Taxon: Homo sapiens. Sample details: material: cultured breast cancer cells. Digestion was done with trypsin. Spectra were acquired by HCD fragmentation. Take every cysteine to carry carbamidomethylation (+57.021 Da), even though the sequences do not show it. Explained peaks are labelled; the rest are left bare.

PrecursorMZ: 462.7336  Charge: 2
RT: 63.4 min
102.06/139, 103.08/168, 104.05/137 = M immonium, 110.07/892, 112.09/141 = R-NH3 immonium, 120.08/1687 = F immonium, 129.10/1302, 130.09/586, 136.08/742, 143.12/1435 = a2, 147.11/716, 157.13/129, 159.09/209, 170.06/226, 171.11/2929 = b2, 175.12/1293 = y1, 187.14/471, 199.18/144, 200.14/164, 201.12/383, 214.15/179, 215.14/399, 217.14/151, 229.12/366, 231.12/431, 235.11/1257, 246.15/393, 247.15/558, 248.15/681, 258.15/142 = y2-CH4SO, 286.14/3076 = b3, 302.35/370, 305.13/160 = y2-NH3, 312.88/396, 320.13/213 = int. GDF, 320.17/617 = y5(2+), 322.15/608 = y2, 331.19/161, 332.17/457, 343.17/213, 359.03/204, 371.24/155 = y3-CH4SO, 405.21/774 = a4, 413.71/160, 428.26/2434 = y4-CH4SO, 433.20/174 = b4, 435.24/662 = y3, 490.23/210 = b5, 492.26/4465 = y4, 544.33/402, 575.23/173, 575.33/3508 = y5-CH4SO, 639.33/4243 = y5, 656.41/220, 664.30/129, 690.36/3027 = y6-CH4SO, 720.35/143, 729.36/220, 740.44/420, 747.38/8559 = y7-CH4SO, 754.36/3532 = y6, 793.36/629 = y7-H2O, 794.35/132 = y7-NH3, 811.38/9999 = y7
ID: IGDFGLM[Oxidation]R - firm
Formula: C40H65N11O12S
Mass error: -0.9 ppm
Share of listed intensity explained: 79%
Backbone bonds with an ion: 7 of 7
Source protein: Activated CDC42 kinase 1 (TNK2, Q07912)
Species: Homo sapiens
Neutral mass: 923.453 Da